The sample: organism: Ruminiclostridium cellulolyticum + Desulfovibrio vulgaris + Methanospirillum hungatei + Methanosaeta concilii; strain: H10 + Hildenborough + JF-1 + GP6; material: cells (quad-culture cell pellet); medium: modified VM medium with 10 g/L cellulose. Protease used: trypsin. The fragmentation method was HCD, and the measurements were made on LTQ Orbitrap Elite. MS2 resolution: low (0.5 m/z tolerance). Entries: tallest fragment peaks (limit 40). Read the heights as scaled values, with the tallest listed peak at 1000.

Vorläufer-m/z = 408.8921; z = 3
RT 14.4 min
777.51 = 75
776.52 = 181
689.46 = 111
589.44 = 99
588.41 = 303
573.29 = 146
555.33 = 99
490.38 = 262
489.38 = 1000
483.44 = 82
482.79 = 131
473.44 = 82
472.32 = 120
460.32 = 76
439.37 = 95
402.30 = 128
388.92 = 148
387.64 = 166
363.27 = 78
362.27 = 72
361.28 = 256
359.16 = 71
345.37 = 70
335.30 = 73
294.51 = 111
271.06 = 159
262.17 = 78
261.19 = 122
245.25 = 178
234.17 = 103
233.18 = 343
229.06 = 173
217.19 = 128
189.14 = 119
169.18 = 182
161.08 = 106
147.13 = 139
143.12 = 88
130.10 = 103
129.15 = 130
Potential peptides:
1) M[Oxidation]ISTSTVSVRK	0.99
Mods: oxidation on M1; Mass error: +0.1 ppm; Matched intensity: 59%; Taxon: Ruminiclostridium cellulolyticum; Stretches of unproven order: M1-I2, V9-R10
Interpreted peaks: 489.38 y4+, 233.18 a2+, 588.41 y5+, 490.38 y4+ iso1, 776.52 y7+, 245.25 y4++, 388.92 y7++, 147.13 y1+, 482.79 y9++, 129.15 y1-H2O+, 402.30 y3+, 261.19 b2+, 472.32 y4-NH3+, 689.46 y6+, 589.44 y5+ iso1, 439.37 y8++, 777.51 y7+ iso1, 345.37 y6++